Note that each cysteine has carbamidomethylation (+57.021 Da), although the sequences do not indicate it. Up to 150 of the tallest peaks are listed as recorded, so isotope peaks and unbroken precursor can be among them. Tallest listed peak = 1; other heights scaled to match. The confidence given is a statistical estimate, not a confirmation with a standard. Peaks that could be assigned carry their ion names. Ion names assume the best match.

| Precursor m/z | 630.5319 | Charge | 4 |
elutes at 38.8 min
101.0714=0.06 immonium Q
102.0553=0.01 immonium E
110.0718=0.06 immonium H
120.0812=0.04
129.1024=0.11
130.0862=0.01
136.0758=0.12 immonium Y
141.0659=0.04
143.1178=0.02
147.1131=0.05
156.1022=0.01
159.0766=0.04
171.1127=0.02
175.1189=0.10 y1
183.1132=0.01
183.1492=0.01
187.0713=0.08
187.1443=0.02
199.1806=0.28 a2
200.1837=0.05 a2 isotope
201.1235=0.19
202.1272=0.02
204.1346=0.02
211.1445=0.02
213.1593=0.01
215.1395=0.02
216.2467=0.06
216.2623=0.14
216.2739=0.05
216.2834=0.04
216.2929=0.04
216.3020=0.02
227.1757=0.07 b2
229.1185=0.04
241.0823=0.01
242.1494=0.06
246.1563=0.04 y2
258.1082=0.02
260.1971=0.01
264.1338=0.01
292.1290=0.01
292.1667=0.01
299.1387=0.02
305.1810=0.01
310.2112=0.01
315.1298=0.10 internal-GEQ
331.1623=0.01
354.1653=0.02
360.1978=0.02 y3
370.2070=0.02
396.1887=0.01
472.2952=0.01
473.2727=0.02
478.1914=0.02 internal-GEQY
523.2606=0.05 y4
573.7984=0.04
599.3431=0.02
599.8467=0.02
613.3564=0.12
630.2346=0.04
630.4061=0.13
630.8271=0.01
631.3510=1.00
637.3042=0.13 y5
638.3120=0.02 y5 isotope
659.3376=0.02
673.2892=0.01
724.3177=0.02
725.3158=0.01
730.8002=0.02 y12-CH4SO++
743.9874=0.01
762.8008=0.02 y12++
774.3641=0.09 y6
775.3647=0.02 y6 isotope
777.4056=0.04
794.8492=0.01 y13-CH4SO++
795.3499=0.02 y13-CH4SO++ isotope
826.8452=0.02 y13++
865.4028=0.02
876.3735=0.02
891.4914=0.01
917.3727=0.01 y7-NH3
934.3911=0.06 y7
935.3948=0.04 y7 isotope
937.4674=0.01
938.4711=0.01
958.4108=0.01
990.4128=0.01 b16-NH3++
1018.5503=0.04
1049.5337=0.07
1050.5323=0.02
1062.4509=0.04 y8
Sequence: LLGEQYYKDAM[Oxidation]EQCHNYNAR
Probability: 99%
PTMs: oxidation on M11
Chemical formula: C107H159N31O36S2
Calculated mass: 2518.1005 Da
Error: -0.8 ppm
Explained intensity: 32%
Bonds covered: 11 of 19
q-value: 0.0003
Protein: Zinc finger protein ubi-d4 (DPF2, Q92785)
Position in protein: 11-30
Protein's organism: Homo sapiens
Observed mass: 2518.098 Da
Stretches of unproven order: G3-Y7, D9-E12

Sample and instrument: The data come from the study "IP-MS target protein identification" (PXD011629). Experimental condition: material: SDS-PAGE gel band of immunoprecipitate; treatment: immunoprecipitation with monoclonal antibody; extract: antibody pull-down, in-gel digest. Digestion: trypsin. The technique used to fragment the peptides was HCD.